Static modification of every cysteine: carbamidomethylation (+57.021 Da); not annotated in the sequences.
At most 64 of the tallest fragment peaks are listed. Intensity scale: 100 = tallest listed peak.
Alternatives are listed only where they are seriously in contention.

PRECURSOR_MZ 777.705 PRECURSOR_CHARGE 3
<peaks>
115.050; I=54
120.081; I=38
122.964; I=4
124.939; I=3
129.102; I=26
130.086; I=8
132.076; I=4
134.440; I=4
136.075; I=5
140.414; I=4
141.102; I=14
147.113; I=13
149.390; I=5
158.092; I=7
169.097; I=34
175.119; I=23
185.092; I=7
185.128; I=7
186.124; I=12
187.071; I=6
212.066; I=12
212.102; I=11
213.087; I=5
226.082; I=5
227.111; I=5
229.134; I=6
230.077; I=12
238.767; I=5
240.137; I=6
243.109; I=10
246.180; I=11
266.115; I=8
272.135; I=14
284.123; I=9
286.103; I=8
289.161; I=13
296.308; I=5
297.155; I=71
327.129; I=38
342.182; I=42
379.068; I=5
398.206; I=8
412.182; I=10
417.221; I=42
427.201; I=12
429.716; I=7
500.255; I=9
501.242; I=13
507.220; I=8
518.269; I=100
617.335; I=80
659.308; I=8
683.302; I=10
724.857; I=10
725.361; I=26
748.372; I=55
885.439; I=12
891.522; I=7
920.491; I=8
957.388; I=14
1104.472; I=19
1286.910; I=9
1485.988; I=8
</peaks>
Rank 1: (+43.01)-ADPAQTSDTLALNNQMVTQNR
How sure: 40%
Observed mass: 2330.093 Da
Peak assignments: 518.269 -> y4; 617.335 -> y5; 297.155 -> internal PAQ; 748.372 -> y6; 115.050 -> b1; 417.221 -> y3; 327.129 -> b3; 169.097 -> internal PA; 175.119 -> y1; 141.102 -> internal PA-CO; 272.135 -> y2-NH3; 289.161 -> y2; 501.242 -> y4-NH3; 230.077 -> b2; 212.066 -> b2-H2O; 412.182 -> internal DPAQ; 243.109 -> internal NQ; 284.123 -> internal DPA; 500.255 -> y4-H2O; 398.206 -> internal PAQT; 185.092 -> internal DP-CO; 429.716 -> y7-H2O++; 185.128 -> internal LA; 158.092 -> y1-NH3; 213.087 -> internal DP

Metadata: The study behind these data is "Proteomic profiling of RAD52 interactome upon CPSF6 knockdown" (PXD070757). This sample is of Homo sapiens origin. The sample was digested using trypsin. Instrument and fragmentation method: Q Exactive, HCD.